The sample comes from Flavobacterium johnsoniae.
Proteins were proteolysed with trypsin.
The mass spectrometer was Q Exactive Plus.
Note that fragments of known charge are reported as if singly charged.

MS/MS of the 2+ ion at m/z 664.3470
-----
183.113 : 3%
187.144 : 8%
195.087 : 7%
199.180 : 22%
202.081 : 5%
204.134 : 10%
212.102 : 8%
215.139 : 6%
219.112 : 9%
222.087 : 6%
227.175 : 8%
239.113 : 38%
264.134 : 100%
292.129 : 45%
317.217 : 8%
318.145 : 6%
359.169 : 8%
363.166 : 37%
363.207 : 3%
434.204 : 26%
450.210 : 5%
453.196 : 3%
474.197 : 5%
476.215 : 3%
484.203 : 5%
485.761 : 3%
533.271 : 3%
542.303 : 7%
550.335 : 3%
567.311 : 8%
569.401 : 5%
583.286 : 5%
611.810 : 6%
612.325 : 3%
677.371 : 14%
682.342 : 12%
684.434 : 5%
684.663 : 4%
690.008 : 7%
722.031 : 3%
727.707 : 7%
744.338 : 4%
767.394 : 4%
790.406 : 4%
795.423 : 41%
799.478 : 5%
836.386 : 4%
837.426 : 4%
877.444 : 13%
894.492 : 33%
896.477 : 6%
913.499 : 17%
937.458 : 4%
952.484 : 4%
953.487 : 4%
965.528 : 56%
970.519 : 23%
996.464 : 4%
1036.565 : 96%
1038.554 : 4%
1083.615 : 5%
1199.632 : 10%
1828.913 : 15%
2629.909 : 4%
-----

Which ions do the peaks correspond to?
264.134 (a2) | 1036.565 (y10) | 965.528 (y9) | 292.129 (b2) | 795.423 (y7) | 363.166 (b3) | 894.492 (y8) | 434.204 (b4) | 682.342 (y6) | 1199.632 (y11) | 204.134 (y2) | 567.311 (y5) | 317.217 (y3) | 533.271 (b5)

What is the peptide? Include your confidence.
* [Carbamidomethyl]-AYAAVIDSYLGK, probability 85%
* something unlisted, probability 15%

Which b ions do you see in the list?
b2, b3, b4 and b5.

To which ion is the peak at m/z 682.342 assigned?
m/z 682.342 is assigned as y6, that is, the last 6 residues (DSYLGK), charge 1+.

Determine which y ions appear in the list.
y2, y3, y5, y6, y7, y8, y9, y10 and y11.

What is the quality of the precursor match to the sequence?
The expected m/z is 664.3483, making the error -1.9 ppm.